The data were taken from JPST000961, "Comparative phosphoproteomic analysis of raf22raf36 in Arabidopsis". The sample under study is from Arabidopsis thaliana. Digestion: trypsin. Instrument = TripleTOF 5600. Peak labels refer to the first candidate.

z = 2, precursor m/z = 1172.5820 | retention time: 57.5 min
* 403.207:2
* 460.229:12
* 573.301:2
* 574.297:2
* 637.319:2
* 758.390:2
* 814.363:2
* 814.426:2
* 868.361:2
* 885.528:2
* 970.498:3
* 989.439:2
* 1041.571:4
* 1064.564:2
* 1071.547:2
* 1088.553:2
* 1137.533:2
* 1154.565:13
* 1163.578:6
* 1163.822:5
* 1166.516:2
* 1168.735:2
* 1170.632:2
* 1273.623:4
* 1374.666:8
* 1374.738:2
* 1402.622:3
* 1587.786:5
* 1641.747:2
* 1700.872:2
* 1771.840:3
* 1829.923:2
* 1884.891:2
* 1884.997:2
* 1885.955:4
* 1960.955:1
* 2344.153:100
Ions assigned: 403.207 [y3]; 460.229 [y4]; 573.301 [y5]; 1041.571 [y9]; 1170.632 [y10]; 1273.623 [y11]; 637.319 [y11++]; 1374.666 [y12]; 1587.786 [y14]; 1700.872 [y15]; 1829.923 [y16]; 1064.564 [y19++]; 970.498 [b9]; 1071.547 [b10]; 1771.840 [b16]; 1641.747 [b15-NH3]; 1163.578 [precursor-H2O++]; 2344.153 [precursor]
Best hit: DTLGQEINVTCEVQQLLGNNR
Probability correct: 99%
Modified residues: none | Calculated monoisotopic mass: 2343.1489 Da | Error: +0.2 ppm | Matched intensity: 75% | Protein: ATP synthase subunit beta, chloroplastic (atpB, P19366) | Protein positions: 53-73 | Taxon: Arabidopsis thaliana | Order not shown by the fragments: D1-T2, L3-Q5, N8-V9, V13-L16, N19-R21